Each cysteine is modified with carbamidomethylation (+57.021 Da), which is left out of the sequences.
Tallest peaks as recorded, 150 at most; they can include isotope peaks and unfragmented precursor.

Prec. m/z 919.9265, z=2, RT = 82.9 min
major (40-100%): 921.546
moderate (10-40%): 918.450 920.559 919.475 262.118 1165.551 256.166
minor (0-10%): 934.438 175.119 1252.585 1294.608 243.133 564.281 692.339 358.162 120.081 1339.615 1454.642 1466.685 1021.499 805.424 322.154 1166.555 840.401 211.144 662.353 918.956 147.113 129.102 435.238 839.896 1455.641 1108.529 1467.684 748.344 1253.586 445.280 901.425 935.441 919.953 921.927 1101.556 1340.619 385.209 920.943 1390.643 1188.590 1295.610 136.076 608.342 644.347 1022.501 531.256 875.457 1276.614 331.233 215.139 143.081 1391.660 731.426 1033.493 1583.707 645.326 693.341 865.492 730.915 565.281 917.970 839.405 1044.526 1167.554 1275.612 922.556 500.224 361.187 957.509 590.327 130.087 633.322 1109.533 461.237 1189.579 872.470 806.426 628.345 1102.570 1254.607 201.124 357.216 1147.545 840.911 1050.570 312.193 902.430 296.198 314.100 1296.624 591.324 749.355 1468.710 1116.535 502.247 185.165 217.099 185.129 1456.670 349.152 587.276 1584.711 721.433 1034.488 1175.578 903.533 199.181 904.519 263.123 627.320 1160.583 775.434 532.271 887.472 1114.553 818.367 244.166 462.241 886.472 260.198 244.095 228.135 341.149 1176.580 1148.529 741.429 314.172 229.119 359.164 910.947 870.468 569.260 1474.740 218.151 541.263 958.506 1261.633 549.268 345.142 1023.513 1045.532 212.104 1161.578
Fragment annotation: y1 = 175.12; y2 = 322.15; y3 = 435.24; y4 = 564.28; y5 = 692.34; y6 = 805.42; y8 = 1021.50; y9 = 1108.53; y10 = 1165.55; y11 = 1252.59; y12 = 1339.62; y13 = 1454.64; b2 = 143.08; b3 = 256.17; b4 = 385.21; y5-CH4SO = 628.35; y6-CH4SO = 741.43; y7-CH4SO = 870.47; y8-H2O^2+ = 502.25; y9-CH4SO = 1044.53; y10-CH4SO = 1101.56; y10-H2O = 1147.55; y10-NH3 = 1148.53; y11-CH4SO = 1188.59; y12-CH4SO = 1275.61; y13-CH4SO = 1390.64; b6-H2O = 569.26; a4 = 357.22; int(ALE) = 314.17; int(LED) = 358.16; int(LED) M+1 = 359.16; y4 M+1 = 565.28; y5 M+1 = 693.34; y6 M+1 = 806.43; y8 M+1 = 1022.50; y8 M+2 = 1023.51; y9-CH4SO M+1 = 1045.53; y9 M+1 = 1109.53; y10 M+1 = 1166.56; y10 M+2 = 1167.55; y11 M+1 = 1253.59; y12-CH4SO M+1 = 1276.61; y12 M+1 = 1340.62; y13 M+1 = 1455.64
Peptide candidates: {"AALEDSSGSSELQEIM[Oxidation]R": "99%"}
PTMs: oxidation on M16
Elemental formula: C73H123N21O32S
Error: +1.1 ppm
Matched intensity: 29%
Backbone bonds with an ion: 14 of 16
Protein: Epidermal growth factor receptor kinase substrate 8 (EPS8, Q12929)
Location: 782-798
Observed mass: 1837.838 Da

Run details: Material from Homo sapiens was analysed. The sample: strain: SUM159; material: cancer cells; resistance: MZ1-resistant; extract: total proteome. Proteolysis was carried out with trypsin. For these spectra the fragmentation method was HCD.